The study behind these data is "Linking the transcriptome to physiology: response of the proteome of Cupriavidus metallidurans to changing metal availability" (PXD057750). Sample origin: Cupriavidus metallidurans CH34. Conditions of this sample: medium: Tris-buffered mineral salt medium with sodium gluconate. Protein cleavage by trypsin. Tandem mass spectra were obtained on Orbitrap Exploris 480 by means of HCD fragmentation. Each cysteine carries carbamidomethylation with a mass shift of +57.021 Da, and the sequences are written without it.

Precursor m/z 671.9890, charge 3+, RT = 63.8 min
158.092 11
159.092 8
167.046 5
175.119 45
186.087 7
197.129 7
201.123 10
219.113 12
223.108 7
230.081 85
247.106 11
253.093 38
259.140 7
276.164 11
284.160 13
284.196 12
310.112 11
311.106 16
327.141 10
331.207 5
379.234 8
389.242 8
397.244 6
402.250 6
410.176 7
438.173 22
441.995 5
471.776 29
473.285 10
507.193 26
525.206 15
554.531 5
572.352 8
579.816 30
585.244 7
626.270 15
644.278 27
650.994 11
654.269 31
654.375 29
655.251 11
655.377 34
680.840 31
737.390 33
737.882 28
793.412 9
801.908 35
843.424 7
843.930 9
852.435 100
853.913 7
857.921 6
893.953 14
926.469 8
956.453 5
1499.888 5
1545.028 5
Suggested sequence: YM[Oxidation]TELSDTDRDVVAGVAR - 0.99
Mods: oxidation on M2
Theoretical neutral mass: 2012.9473 Da
Precursor mass error: -1.1 ppm
Explained intensity: 43%
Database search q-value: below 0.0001
From protein: HTH cro/C1-type domain-containing protein (Rmet_0965, Q1LPS5)
Position in protein: 103-120
Organism: Cupriavidus metallidurans
Marked peaks: y1-NH3 (158.092), y1 (175.119), int. LS (201.123), b2-CH4SO (247.106), b2 (311.106), y4 (402.250), y9^2 (471.776), y5 (473.285), y6 (572.352), y11^2 (579.816), b5 (654.269), y13^2 (680.840), y14^2 (737.390), y15^2 (801.908), y16-H2O^2 (843.424), y16-NH3^2 (843.930), y16^2 (852.435)